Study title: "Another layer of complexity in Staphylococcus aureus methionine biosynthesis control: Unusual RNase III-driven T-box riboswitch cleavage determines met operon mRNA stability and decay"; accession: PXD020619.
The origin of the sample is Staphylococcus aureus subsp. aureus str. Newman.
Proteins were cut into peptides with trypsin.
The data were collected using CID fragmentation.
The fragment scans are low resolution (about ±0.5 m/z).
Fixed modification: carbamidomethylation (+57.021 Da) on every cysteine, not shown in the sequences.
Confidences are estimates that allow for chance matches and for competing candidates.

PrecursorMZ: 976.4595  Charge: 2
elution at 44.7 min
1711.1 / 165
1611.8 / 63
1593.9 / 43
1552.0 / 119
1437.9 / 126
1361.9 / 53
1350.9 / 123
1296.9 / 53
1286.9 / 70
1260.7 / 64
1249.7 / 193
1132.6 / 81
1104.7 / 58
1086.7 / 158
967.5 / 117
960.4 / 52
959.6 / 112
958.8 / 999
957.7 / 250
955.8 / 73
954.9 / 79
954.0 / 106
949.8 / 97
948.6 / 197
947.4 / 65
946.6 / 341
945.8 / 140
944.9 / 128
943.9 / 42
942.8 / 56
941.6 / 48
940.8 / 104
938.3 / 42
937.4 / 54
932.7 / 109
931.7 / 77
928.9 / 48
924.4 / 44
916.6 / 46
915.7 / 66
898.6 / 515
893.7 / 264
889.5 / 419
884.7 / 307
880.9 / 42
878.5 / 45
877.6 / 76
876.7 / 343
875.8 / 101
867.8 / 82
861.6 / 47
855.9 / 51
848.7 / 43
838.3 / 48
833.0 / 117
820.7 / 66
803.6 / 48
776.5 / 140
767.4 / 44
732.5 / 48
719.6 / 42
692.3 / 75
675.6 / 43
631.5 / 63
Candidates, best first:
* AESINSTYEHQTSYVSK[Label:13C(6)15N(2)] (prob. 99%)
PTMs: a heavy SILAC label on K17; Mass error: -0.3 ppm; Explained intensity: 31%; Protein's organism: Staphylococcus aureus; Neutral mass: 1950.904 Da
Explained peaks:
y12^2+	719.6
y13^2+	776.5
y7-NH3	803.6
y7	820.7
y14^2+	833.0
b8-H2O	848.7
y15-H2O^2+	867.8
y15^2+	876.7
y8	957.7
prec-H2O^2+	967.5
y9	1086.7
a10	1104.7
b10	1132.6
y10	1249.7
b11	1260.7
y11	1350.9
b12	1361.9
y12	1437.9
y13	1552.0
b14-H2O	1593.9
b14	1611.8
b15	1711.1